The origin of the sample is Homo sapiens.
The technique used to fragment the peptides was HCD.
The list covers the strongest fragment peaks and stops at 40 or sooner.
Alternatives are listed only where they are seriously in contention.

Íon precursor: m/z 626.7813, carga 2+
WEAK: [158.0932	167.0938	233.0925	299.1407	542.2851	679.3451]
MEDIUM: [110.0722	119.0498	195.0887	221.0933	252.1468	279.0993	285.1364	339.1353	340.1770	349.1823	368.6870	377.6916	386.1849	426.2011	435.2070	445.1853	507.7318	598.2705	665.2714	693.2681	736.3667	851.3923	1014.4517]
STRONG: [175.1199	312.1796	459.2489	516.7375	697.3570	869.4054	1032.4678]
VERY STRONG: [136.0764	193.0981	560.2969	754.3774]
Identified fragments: 175.1199 (y1); 312.1796 (y2); 459.2489 (y3); 560.2969 (y4); 697.3570 (y5); 349.1823 (y5^2); 754.3774 (y6); 377.6916 (y6^2); 869.4054 (y7); 435.2070 (y7^2); 1032.4678 (y8); 516.7375 (y8^2); 598.2705 (y9^2); 221.0933 (b2); 693.2681 (b6); 158.0932 (y1-NH3); 542.2851 (y4-H2O); 679.3451 (y5-H2O); 340.1770 (y5-H2O^2); 736.3667 (y6-H2O); 368.6870 (y6-H2O^2); 851.3923 (y7-H2O); 426.2011 (y7-H2O^2); 1014.4517 (y8-H2O); 507.7318 (y8-H2O^2); 193.0981 (a2); 665.2714 (a6); 167.0938 (int GH-CO); 195.0887 (int GH); 279.0993 (int YN[Deamidated]); 285.1364 (int FH); 386.1849 (int HTF); 110.0722 (Imm-H); 136.0764 (Imm-Y)
Interpretation: GYYN[Deamidated]GHTFHR
Confidence: near certain, 99%
Monoisotopic mass: 1251.5421 Da
Precursor mass error: +4.7 ppm
Protein's organism: Homo sapiens
Order taken from the database: none